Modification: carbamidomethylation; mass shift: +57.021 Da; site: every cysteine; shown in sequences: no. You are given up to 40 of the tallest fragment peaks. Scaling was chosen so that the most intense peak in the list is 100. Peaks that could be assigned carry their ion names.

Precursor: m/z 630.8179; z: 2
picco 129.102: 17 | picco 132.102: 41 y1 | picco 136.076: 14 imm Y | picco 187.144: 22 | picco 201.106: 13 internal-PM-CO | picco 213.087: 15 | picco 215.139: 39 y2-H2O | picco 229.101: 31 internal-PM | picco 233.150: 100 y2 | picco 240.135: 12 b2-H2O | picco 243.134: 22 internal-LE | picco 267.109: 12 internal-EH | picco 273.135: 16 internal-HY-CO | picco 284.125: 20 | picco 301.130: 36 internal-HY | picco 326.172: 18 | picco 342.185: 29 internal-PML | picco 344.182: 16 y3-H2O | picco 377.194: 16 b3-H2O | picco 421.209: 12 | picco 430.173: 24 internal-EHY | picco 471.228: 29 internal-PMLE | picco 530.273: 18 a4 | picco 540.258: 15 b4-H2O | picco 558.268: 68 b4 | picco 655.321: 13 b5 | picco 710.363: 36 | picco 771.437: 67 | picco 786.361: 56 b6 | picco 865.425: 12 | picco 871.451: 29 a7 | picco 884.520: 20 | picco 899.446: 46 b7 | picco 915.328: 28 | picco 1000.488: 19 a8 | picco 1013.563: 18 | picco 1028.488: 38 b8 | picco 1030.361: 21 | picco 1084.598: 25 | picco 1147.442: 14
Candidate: KEHYPMLETL - confident
Molecular formula: C57H89N13O17S
Monoisotopic mass: 1259.6220 Da
Precursor error: -0.6 ppm
Explained intensity: 68%
Backbone bonds with an ion: 6 of 9
Measured neutral mass: 1259.621 Da
Order taken from the database: K1-Y4

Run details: The sample was sourced from Caenorhabditis elegans. Recorded for this sample: strain: syp-4::ha(ie29); gfp::cosa-1(meIs8); genotype: HA-tagged SYP-4, GFP-tagged COSA-1; material: meiotic nuclei from germline; time: young adult (48 hours after L1); medium: peptone-enriched nematode growth medium with E. coli OP50; treatment: bait: anti-HA antibody (SYP-4::HA); extract: anti-HA immunoprecipitation, in-gel digestion. The sample was digested using chymotrypsin.